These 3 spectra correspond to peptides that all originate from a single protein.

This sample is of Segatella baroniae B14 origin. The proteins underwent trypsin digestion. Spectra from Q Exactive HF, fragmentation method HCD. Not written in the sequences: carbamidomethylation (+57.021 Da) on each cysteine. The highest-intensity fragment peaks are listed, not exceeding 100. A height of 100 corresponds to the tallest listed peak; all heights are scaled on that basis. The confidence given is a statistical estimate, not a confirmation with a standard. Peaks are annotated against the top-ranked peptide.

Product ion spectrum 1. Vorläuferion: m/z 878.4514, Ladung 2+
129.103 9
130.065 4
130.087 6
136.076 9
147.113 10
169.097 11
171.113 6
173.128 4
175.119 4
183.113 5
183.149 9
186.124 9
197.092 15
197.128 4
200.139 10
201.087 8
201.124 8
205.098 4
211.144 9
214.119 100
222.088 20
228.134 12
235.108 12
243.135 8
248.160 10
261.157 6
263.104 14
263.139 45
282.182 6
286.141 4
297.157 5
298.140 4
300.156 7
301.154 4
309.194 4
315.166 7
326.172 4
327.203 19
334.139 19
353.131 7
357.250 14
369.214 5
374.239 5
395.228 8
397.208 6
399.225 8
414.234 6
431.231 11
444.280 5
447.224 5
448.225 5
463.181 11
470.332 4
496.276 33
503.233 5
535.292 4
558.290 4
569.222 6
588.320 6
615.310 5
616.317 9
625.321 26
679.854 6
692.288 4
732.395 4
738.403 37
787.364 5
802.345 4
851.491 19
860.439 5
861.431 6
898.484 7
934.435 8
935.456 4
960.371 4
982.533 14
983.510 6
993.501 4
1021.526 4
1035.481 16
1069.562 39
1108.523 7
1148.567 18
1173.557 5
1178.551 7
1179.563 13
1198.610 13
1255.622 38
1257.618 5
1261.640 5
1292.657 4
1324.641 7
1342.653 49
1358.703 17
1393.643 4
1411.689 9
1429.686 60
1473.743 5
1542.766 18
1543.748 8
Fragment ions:
mz,ion
147.113,y1 +K
248.160,y2 +T
395.228,y3 +F
496.276,y4 +T
625.321,y5 +E
738.403,y6 +L
851.491,y7 +I
982.533,y8 +M
1069.562,y9 +S
1198.610,y10 +E
1255.622,y11 +G
1342.653,y12 +S
1429.686,y13 +S
1542.766,y14 +L
214.119,b2 +VN
327.203,b3 +L
414.234,b4 +S
558.290,b6 +SG
129.103,y1-H2O
130.087,y1-NH3
1324.641,y12-H2O
1411.689,y13-H2O
197.092,b2-NH3
309.194,b3-H2O
397.208,b4-NH3
186.124,a2
173.128,int LS-CO
183.113,int LS-H2O
200.139,int NL-CO
201.124,int LS
228.134,int NL
243.135,int LE
297.157,int NLS-H2O
315.166,int NLS
Peptide: VNLSSGESMILETFTK (confidence 90%)
Likely also present: LGIDPILTDDVEELSK, charge 2, m/z 878.97; its peaks: b2 171.113, b4 399.225, y8 934.435, y9 1035.481, y10 1148.567, y12 1358.703

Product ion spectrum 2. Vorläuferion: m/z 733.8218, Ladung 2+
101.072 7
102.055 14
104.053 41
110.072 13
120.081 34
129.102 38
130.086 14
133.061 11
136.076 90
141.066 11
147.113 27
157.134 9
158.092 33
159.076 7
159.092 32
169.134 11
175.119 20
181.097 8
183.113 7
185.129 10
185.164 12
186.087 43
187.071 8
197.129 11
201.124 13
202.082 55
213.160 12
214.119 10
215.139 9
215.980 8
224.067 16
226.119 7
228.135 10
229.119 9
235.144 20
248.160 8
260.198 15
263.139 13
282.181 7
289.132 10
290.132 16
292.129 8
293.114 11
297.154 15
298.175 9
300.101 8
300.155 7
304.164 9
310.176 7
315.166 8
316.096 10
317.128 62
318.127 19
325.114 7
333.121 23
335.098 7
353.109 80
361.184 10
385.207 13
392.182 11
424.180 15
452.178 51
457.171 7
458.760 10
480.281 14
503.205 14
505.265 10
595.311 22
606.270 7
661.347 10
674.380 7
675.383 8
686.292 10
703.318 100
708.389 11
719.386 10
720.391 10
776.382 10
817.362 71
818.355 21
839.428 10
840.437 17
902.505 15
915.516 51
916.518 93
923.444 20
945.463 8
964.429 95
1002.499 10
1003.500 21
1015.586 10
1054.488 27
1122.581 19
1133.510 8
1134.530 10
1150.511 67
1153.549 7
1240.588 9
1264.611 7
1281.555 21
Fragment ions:
mz,ion
175.119,y1 +R
304.164,y2 +E
361.184,y3 +G
606.270,y5 +MN
703.318,y6 +P
817.362,y7 +N
964.429,y8 +F
1150.511,y9 +W
1281.555,y10 +M
186.087,b2 +NA
317.128,b3 +M
503.205,b4 +W
686.292,y6-NH3
300.101,b3-NH3
158.092,a2
289.132,a3
102.055,immonium E
104.053,immonium M
120.081,immonium F
159.092,immonium W
Peptide: NAMWFNPMNGER (confidence 99%)

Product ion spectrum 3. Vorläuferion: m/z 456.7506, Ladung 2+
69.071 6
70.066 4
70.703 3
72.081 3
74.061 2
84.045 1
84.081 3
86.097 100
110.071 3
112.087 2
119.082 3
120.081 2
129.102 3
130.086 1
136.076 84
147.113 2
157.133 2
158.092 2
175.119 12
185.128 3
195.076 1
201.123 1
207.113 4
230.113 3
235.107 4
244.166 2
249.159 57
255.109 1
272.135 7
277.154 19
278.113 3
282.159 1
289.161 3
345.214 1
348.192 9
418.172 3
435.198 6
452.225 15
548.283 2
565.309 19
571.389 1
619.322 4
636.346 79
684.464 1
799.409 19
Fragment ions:
mz,ion
175.119,y1 +R
289.161,y2 +N
452.225,y3 +Y
565.309,y4 +L
636.346,y5 +A
799.409,y6 +Y
277.154,b2 +IY
348.192,b3 +A
158.092,y1-NH3
272.135,y2-NH3
435.198,y3-NH3
548.283,y4-NH3
619.322,y5-NH3
249.159,a2
157.133,int AL-CO
185.128,int AL
207.113,int YA-CO
235.107,int YA
278.113,int YN
86.097,immonium L/I
112.087,immonium R-NH3
136.076,immonium Y
Peptide: IYALYNR (confidence 99%)

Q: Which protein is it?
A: Glycosyl hydrolase, family 2 (PBR_2074, D8DY38).

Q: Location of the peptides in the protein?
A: IYALYNR (200-206), NAMWFNPMNGER (659-670), VNLSSGESMILETFTK (682-697).

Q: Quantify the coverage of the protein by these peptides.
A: Out of 887 residues, 35; that is 4%.